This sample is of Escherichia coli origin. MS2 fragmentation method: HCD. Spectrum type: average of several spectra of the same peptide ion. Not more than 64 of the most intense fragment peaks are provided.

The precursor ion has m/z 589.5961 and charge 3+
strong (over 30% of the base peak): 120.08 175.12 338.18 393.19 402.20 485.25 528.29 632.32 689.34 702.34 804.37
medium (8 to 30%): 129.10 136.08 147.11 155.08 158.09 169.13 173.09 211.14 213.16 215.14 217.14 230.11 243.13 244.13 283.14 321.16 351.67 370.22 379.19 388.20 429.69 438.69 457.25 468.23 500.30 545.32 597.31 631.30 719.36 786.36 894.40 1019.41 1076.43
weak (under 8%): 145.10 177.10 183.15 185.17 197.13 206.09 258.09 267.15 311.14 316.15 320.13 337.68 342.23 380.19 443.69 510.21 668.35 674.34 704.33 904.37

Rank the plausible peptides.
GRGVSAC[+57.0215]ATCDGFFYR
Estimated confidence: 99%

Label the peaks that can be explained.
{"485.25": "y3", "689.34": "y5", "120.08": "imm. F", "632.32": "y4", "804.37": "y6", "175.12": "y1", "338.18": "y2", "528.29": "b6", "244.13": "int GVS", "321.16": "y2-NH3", "283.14": "int FY-CO", "786.36": "y6-H2O", "370.22": "b4", "468.23": "y3-NH3", "500.30": "a6", "457.25": "b5", "158.09": "y1-NH3", "173.09": "int AT", "155.08": "int AT-H2O", "177.10": "b4-NH3²⁺", "342.23": "a4", "380.19": "b8²⁺", "145.10": "int AT-CO", "320.13": "int DGF", "311.14": "int FY"}

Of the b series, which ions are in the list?
b4, b5, b6 and b8.

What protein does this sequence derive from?
Thioredoxin reductase (trxB, P0A9P4), residues 130 to 145.

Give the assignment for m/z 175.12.
The signal at m/z 175.12 corresponds to y1, namely the last residue (R), charge 1+.

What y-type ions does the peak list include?
y1, y2, y3, y4, y5 and y6.